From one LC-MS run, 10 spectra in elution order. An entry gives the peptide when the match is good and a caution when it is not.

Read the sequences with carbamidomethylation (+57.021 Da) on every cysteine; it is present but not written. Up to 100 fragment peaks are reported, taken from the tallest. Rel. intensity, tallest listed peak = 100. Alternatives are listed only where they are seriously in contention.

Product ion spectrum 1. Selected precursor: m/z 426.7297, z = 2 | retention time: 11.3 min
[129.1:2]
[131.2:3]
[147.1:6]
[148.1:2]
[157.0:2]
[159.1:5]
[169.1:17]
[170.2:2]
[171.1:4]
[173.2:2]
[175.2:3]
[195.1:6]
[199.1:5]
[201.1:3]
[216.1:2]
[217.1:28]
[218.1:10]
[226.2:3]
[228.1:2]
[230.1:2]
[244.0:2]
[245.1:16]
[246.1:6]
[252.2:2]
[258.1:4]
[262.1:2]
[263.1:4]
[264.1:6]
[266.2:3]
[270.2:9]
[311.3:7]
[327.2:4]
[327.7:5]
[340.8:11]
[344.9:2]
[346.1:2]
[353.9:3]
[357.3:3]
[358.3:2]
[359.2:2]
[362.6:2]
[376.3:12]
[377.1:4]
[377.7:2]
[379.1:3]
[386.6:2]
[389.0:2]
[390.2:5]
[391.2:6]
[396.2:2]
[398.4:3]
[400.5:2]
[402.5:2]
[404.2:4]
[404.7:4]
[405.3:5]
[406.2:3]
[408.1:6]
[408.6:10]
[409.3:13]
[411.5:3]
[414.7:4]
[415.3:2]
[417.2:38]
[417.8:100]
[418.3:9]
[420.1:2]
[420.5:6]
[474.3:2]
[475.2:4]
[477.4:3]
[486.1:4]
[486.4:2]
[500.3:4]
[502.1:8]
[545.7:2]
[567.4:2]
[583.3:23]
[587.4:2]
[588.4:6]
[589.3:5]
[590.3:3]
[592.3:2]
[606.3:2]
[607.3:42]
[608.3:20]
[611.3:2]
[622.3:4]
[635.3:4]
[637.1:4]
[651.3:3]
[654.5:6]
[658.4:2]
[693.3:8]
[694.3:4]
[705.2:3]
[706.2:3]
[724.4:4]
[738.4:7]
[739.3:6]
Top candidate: TPAPPGNAK
Reliability: moderate
Observed mass: 851.445 Da
Peak identities: parent-H2O++ 417.8 | a7 607.3 | y6 583.3 | y8++ 376.3 | y2 218.1 | b3 270.2 | y1 147.1 | b2 199.1 | b7 635.3 | a2 171.1 | b3-H2O 252.2

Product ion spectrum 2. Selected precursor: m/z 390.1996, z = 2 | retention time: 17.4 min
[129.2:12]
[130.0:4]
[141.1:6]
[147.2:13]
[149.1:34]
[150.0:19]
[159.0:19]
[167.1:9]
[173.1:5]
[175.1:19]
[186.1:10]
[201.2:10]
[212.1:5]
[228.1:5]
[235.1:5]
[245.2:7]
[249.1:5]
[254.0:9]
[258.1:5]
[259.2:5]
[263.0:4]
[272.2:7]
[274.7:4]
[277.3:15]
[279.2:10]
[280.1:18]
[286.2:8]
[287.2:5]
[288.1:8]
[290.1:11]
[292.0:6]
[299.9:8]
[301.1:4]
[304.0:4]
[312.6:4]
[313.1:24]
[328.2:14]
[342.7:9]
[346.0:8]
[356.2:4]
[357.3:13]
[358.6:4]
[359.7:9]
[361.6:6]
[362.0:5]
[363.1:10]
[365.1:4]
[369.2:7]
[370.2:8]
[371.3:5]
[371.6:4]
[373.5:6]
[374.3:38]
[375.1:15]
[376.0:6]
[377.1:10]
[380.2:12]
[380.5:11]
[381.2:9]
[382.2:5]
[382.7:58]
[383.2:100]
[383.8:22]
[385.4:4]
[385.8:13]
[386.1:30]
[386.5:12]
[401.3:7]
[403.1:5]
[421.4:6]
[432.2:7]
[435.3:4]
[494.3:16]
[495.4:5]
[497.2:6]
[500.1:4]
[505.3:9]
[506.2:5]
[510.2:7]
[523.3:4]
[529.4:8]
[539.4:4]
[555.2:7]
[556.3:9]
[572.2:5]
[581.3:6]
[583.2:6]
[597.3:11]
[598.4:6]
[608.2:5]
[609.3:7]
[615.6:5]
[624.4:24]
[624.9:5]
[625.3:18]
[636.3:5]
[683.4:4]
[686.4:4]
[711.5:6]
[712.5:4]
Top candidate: unknown
Observed mass: 778.385 Da

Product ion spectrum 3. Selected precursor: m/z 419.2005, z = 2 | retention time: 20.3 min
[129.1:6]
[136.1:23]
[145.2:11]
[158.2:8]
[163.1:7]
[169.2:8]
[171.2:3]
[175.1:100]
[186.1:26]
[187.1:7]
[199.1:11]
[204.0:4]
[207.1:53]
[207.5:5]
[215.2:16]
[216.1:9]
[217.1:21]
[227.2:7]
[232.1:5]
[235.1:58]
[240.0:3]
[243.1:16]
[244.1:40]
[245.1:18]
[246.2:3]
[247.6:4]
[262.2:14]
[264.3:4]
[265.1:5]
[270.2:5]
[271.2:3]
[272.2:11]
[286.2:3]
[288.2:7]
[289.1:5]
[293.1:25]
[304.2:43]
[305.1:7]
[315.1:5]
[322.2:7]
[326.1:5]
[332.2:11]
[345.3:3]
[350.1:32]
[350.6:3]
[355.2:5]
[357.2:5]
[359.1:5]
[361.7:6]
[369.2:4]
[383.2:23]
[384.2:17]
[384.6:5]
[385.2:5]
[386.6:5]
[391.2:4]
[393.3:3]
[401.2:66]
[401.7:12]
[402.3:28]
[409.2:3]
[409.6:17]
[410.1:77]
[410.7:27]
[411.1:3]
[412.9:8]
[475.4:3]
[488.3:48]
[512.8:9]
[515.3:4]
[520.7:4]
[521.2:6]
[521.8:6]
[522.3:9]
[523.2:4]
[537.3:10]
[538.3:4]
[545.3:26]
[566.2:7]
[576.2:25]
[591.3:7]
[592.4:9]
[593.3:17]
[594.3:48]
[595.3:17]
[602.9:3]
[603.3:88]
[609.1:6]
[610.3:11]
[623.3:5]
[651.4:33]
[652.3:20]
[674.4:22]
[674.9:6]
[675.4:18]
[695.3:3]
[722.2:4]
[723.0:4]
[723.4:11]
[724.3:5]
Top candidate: unidentified
Observed mass: 836.386 Da

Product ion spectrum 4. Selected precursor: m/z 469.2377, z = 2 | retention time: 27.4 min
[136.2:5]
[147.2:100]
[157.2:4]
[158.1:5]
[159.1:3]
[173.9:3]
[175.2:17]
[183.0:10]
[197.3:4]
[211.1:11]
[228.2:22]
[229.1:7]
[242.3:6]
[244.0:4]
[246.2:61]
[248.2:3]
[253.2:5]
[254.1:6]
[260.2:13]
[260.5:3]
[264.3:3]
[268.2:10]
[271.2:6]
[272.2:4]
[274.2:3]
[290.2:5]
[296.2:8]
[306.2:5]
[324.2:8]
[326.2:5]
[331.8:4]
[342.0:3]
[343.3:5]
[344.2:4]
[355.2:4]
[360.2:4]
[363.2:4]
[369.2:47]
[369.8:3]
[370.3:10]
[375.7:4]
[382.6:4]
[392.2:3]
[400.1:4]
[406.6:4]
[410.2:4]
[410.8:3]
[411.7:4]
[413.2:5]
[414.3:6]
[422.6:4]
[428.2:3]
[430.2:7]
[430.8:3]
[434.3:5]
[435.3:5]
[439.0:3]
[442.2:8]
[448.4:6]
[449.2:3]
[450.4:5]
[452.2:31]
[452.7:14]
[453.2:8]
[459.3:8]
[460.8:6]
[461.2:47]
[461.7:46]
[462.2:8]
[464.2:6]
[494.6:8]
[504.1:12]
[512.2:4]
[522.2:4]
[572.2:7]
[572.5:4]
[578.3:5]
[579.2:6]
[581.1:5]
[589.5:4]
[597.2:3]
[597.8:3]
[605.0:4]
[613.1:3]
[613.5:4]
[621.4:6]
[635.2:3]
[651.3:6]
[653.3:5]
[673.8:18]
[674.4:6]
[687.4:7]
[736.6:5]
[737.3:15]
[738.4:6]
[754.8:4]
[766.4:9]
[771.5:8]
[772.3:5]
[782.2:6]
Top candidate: unknown
Observed mass: 936.461 Da

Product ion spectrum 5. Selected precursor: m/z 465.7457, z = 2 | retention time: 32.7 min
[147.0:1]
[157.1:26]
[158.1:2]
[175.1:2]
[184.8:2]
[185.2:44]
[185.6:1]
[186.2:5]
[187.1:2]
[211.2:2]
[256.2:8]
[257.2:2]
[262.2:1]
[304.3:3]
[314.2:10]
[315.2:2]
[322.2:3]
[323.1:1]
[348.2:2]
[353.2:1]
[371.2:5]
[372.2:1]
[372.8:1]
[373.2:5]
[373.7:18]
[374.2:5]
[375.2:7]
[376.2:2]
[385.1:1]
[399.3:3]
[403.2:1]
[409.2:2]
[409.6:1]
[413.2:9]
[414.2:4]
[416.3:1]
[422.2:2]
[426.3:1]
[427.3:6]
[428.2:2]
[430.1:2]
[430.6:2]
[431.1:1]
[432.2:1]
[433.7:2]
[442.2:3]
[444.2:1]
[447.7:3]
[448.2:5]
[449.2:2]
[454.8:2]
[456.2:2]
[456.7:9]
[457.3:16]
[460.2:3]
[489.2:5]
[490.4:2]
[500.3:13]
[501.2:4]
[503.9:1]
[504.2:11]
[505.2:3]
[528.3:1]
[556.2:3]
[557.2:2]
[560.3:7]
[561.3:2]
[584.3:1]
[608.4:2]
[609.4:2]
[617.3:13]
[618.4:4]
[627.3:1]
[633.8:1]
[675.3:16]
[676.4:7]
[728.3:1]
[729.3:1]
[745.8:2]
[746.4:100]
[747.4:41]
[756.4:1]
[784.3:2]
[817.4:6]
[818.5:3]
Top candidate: ALADADNIK
Reliability: strong
Intensity explained: 58%
Observed mass: 929.477 Da
Peak identities: y7 746.4 | b2 185.2 | y7 isotope 747.4 | a2 157.1 | y7++ 373.7 | y6 675.3 | parent-H2O++ 456.7 | b3 256.2 | y5 560.3 | y6 isotope 676.4 | y3 374.2 | b4 371.2 | y4 489.2 | b5 442.2 | y5 isotope 561.3 | y4 isotope 490.4 | b4 isotope 372.2

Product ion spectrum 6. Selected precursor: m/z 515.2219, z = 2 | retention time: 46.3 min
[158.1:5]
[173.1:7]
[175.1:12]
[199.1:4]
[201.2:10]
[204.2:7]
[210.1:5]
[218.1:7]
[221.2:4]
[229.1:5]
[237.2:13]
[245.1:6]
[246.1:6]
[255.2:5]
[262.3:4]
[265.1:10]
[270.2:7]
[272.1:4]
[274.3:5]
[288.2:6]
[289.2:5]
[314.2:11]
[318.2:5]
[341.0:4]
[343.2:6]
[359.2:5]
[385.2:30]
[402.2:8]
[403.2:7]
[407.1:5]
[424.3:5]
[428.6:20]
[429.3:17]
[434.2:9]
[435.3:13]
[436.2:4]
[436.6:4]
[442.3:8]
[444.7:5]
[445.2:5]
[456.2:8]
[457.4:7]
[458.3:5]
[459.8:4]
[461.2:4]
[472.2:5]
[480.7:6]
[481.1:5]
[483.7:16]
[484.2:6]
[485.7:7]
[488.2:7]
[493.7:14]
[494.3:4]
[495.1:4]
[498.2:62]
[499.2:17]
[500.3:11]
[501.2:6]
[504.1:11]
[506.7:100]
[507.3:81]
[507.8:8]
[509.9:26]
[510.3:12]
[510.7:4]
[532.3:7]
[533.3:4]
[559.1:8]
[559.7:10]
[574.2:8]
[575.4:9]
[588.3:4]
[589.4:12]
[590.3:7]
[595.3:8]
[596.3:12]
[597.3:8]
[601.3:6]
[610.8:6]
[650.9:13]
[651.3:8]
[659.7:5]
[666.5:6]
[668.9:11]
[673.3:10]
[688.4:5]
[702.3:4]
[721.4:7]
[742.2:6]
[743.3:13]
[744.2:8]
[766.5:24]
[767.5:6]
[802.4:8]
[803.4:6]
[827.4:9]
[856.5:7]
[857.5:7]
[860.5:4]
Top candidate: none found
Observed mass: 1028.429 Da

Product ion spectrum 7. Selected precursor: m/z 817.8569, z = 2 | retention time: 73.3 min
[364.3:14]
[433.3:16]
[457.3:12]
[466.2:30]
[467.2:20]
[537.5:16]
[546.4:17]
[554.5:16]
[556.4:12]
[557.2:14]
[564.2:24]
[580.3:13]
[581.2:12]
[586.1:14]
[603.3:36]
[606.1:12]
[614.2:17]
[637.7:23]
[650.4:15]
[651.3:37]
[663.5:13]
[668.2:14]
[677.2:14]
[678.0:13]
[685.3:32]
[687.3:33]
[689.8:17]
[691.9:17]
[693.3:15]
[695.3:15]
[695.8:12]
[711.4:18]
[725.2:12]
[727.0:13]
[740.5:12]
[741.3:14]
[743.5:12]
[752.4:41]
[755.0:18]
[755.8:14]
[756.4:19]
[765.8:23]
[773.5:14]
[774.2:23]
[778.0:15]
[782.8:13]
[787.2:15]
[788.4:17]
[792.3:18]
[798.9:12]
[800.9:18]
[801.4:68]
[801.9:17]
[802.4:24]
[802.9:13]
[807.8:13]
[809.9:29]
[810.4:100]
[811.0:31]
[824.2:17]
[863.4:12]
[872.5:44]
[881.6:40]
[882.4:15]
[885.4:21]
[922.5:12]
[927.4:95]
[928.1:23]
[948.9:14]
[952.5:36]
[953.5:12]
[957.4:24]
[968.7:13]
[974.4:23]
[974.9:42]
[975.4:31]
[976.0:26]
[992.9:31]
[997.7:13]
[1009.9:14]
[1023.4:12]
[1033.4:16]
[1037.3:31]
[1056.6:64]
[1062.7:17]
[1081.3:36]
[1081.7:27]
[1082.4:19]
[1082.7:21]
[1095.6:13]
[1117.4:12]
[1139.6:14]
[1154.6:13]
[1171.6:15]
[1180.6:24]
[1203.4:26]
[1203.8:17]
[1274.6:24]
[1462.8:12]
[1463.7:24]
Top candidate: not identified
Observed mass: 1633.699 Da

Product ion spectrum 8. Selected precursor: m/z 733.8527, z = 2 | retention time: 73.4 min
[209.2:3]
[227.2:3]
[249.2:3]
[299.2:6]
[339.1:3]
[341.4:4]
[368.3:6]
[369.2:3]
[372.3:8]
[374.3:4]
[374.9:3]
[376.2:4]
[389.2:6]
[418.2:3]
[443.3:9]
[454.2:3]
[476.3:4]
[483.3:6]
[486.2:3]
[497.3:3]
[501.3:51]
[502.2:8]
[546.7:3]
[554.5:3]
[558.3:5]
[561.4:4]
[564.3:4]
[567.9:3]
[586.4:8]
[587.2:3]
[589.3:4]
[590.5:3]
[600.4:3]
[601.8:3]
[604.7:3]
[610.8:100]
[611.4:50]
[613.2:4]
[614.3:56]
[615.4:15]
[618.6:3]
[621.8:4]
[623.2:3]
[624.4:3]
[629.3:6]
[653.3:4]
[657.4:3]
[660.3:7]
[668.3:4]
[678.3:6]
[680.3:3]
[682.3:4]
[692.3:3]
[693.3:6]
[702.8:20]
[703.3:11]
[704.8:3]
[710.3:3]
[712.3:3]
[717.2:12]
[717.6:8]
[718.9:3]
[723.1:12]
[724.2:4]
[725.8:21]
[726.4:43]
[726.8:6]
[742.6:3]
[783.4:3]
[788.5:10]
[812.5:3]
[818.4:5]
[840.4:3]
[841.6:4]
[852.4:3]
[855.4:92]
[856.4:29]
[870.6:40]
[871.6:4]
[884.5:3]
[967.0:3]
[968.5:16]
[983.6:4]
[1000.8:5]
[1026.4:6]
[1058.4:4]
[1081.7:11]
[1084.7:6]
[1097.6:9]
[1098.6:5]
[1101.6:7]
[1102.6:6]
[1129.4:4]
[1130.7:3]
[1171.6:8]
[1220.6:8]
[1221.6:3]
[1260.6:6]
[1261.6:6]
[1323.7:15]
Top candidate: [Gln->pyro-Glu]-QPCNIEKLYYR
Reliability: moderate
Observed mass: 1465.691 Da
Peak identities: y4 614.3 | y3 501.3 | parent-NH3++ 725.8 | y4 isotope 615.4 | y8-NH3 1081.7 | y3 isotope 502.2 | b9 1129.4 | b2 209.2

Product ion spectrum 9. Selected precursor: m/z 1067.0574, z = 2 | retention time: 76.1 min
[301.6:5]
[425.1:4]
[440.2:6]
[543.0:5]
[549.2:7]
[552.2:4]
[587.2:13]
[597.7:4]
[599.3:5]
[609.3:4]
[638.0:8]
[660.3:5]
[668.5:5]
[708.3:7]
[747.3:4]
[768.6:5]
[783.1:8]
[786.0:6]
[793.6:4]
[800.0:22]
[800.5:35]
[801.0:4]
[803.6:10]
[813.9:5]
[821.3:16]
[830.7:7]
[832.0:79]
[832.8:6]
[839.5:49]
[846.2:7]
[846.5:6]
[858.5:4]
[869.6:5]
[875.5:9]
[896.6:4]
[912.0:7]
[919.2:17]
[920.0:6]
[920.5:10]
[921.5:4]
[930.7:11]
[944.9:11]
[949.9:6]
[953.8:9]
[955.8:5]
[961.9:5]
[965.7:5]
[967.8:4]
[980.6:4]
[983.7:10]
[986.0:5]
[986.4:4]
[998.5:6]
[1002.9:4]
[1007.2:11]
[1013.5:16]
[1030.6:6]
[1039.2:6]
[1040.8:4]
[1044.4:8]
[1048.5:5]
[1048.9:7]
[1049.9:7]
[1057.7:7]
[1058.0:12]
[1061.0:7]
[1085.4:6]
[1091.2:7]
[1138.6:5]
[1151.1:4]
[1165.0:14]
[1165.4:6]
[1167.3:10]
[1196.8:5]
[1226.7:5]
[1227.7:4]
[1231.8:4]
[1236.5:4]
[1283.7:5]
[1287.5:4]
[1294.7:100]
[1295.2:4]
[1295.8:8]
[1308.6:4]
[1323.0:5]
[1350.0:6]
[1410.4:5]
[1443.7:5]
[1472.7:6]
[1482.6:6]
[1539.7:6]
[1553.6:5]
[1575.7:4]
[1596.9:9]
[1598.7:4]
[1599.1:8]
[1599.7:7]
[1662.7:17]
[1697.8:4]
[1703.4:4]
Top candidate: not identified
Observed mass: 2132.100 Da

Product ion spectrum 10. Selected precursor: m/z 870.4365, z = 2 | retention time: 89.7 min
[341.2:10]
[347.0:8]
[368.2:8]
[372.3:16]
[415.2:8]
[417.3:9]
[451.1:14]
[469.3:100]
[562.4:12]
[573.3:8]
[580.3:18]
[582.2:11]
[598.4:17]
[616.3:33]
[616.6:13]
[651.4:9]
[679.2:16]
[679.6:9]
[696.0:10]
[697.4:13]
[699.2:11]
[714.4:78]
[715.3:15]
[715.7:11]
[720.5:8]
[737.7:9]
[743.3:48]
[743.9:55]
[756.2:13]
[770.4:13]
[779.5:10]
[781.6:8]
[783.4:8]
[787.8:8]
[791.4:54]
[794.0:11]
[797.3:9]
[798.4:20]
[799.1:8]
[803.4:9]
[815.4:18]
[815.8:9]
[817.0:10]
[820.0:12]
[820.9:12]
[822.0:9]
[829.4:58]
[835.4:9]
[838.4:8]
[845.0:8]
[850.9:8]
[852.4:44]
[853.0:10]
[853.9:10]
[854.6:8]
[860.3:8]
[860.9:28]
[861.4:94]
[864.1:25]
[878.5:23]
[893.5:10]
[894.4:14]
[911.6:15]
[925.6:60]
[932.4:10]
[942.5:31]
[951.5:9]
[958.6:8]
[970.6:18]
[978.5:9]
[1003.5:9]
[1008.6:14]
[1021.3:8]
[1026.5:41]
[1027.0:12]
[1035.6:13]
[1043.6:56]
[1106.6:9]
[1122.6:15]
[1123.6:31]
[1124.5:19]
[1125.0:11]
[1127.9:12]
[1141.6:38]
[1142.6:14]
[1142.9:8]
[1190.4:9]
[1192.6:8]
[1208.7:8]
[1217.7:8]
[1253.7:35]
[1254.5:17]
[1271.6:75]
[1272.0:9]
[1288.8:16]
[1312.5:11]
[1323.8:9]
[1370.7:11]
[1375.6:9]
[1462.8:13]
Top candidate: TGPGGVEVTLDPAELER
Reliability: very strong
Intensity explained: 45%
Observed mass: 1738.858 Da
Peak identities: b6 469.3 | parent-H2O++ 861.4 | y6 714.4 | y11 1271.6 | y7 829.4 | y9 1043.6 | y15++ 791.4 | y14++ 743.3 | b11 1026.5 | b12 1123.6 | y8 942.5 | b9 798.4 | b12 isotope 1124.5 | b7-H2O 580.3 | b7 598.4 | b10 911.6 | y6 isotope 715.3 | y10 1142.6 | b11-H2O 1008.6 | b8 697.4 | y16++ 820.0 | y12 1370.7 | b10-H2O 893.5 | y3 417.3

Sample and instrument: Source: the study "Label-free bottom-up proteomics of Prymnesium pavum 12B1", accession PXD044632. Species of origin: Prymnesium parvum. The sample: strain: 12B1; material: lyophilized cell pellet; extract: tryptic peptides (urea/SDS lysate). Enzymatic digestion was performed using trypsin. Spectra from Orbitrap Fusion, fragmentation method CID. Fragment tolerance: 0.5 m/z.